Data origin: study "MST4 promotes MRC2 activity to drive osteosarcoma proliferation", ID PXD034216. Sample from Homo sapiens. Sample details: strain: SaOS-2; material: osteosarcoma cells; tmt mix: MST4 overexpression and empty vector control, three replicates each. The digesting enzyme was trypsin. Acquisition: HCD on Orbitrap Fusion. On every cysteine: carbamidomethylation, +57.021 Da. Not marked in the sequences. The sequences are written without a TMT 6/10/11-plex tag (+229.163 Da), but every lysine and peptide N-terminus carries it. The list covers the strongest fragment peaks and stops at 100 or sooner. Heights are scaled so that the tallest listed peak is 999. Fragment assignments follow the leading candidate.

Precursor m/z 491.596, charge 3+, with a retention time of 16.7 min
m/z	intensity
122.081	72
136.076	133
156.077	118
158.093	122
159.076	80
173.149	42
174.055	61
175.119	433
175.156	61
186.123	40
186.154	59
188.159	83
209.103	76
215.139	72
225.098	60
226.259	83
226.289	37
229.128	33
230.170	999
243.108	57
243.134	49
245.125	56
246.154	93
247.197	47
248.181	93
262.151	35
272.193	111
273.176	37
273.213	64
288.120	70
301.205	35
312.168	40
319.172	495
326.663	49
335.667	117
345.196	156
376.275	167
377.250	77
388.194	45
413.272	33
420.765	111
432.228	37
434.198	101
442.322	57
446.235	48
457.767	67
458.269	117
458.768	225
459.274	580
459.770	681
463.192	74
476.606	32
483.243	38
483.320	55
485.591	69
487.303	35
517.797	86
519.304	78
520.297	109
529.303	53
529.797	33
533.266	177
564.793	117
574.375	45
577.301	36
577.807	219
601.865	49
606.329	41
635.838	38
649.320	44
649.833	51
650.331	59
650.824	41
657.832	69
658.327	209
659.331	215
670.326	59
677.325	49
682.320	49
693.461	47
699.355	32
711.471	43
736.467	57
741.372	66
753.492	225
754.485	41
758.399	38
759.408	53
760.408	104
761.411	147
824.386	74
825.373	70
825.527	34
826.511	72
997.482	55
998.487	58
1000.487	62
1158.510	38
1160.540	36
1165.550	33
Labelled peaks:
y1+	175.119
y2+	262.151
y3+	319.172
y4+	434.198
y8++	564.793
b1+	345.196
b2+	432.228
b4+	682.320
b5++	520.297
b6++	577.807
b8++	649.833
y1-NH3+	158.093
y2-NH3+	245.125
precursor-H2O+++	485.591
Imm-Y	136.076
cleaved tag	230.170
b8++ iso1	650.331
Likeliest peptide: DSSYKN(deam)GSR (0.99)
Calculated mass: 1471.7673 Da; Intensity explained: 32%; Cleavages seen: 7 of 8; Source protein: Integrator complex subunit 2 (INTS2, Q9H0H0); Location: 1166-1174; Species: Homo sapiens; Measured neutral mass: 1471.766 Da; Residues the ladder does not order: S3-Y4